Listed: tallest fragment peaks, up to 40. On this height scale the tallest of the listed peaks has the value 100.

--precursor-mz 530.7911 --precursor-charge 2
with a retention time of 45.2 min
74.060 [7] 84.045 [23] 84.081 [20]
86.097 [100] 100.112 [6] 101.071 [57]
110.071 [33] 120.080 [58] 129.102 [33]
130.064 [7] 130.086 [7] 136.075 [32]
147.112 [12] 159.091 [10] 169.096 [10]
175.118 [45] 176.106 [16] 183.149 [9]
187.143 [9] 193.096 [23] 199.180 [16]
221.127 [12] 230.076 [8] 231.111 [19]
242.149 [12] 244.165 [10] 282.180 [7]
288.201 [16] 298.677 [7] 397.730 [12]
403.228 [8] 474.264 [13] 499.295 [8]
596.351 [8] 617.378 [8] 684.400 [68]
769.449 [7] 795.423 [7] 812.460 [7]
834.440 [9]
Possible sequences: {"FTQPLALDR": "99%"}
PTMs: none | Theoretical neutral mass: 1059.5713 Da | Explained intensity: 56% | Bonds covered: 5 of 8 | Protein: EVE domain-containing protein (NITMOv2_4415, A0A0K2GIL6) | Order not shown by the fragments: F1-T2, P4-L5, L7-D8
Fragment matches:
175.12,y1 +R
403.23,y3 +LD
474.26,y4 +A
684.40,y6 +PL
812.46,y7 +Q
397.73,y7-H2O 2+
231.11,b2-H2O
221.13,a2
282.18,int PLA
74.06,immonium T
84.05,immonium Q-NH3
86.10,immonium L/I
101.07,immonium Q
120.08,immonium F

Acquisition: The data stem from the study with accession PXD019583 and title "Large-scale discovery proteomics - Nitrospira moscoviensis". The origin of the sample is Nitrospira moscoviensis. The sample: run type: fraction series; strain: M-1; genome: NZ_CP011801.1; material: cells; medium: NOB mineral salts medium with nitrite; setting: membrane bioreactor, steady state; extract: soluble protein fraction, high pH reversed-phase fractionated; fraction: high pH fraction 6. Enzyme: trypsin. Spectra from Q Exactive.